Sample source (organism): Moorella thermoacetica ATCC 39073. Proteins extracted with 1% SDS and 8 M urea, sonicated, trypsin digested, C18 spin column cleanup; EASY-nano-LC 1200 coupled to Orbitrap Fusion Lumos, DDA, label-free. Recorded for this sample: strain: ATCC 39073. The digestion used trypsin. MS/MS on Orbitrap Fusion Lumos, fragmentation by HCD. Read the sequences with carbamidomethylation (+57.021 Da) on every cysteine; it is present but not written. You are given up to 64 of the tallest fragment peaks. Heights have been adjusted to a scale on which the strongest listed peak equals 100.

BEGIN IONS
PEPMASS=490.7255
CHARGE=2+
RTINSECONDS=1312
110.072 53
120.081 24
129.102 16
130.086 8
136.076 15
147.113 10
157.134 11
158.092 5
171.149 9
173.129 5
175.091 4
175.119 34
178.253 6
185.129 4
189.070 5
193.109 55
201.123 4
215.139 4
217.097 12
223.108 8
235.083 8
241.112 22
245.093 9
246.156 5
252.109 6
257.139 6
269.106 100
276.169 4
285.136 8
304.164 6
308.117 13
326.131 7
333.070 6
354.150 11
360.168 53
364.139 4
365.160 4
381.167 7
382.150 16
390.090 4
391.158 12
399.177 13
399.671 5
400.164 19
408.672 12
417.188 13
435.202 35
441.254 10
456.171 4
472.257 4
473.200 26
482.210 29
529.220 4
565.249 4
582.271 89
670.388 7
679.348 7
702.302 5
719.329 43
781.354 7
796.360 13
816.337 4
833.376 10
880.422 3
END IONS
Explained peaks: 175.119 = y1 +R, 304.164 = y2 +E, 435.202 = y3 +M, 582.271 = y4 +F, 719.329 = y5 +H, 360.168 = y5++, 833.376 = y6 +N, 417.188 = y6++, 399.177 = b3 +FNH, 158.092 = y1-NH3, 565.249 = y4-NH3, 702.302 = y5-NH3, 408.672 = y6-NH3++, 245.093 = b2-NH3, 381.167 = b3-H2O, 382.150 = b3-NH3, 529.220 = b4-NH3, 482.210 = precursor-NH3++, 252.109 = NH internal, 257.139 = HF-CO internal, 285.136 = HF internal, 110.072 = H immonium, 120.081 = F immonium
Best hit: FNHFMER
Estimated probability: 99%
Molecular formula: C44H61N13O11S; Precursor mass error: +3.1 ppm; Share of listed intensity explained: 50%; Cleavages seen: 6 of 6